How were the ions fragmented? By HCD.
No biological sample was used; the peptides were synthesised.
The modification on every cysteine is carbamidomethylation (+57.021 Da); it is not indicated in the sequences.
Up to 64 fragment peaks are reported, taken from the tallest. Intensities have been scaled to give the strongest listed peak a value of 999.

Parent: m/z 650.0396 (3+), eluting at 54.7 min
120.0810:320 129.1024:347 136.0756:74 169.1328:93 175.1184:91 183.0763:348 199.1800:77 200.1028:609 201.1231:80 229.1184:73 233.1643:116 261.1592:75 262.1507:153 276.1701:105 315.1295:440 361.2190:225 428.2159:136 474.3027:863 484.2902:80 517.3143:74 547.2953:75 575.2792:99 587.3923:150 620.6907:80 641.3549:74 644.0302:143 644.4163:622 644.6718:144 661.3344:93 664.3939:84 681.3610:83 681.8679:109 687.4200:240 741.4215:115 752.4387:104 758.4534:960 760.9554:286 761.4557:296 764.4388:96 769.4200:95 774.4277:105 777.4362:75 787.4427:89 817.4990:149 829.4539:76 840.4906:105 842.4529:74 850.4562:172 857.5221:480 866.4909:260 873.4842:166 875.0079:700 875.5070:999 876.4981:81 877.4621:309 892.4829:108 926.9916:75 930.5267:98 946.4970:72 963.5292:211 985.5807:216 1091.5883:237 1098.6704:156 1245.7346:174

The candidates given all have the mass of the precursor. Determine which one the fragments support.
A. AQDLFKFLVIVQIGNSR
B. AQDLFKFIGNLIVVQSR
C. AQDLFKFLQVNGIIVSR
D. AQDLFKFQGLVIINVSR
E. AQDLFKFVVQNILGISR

C, AQDLFKFLQVNGIIVSR.

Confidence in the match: firm, 99%
Assignments: 175.12 = y1 | 262.15 = y2 | 361.22 = y3 | 474.30 = y4 | 587.39 = y5 | 644.42 = y6 | 758.45 = y7 | 857.52 = y8 | 985.58 = y9 | 1098.67 = y10 | 1245.73 = y11 | 687.42 = y12++ | 760.96 = y13++ | 817.50 = y14++ | 875.01 = y15++ | 200.10 = b2 | 315.13 = b3 | 428.22 = b4 | 575.28 = b5 | 850.46 = b7 | 963.53 = b8 | 1091.59 = b9 | 681.36 = b12++ | 741.42 = y7-NH3 | 840.49 = y8-NH3 | 484.29 = y9-H2O++ | 752.44 = y13-NH3++ | 866.49 = y15-NH3++ | 930.53 = y16-NH3++ | 183.08 = b2-NH3 | 946.50 = b8-NH3 | 644.03 = parent-H2O+++ | 201.12 = internal DL-CO | 229.12 = internal DL | 233.16 = internal LF-CO | 261.16 = internal LF | 276.17 = internal FK | 517.31 = internal KFLQ | 120.08 = immonium F | 681.87 = b12++ isotope | 761.46 = y13++ isotope | 875.51 = y15++ isotope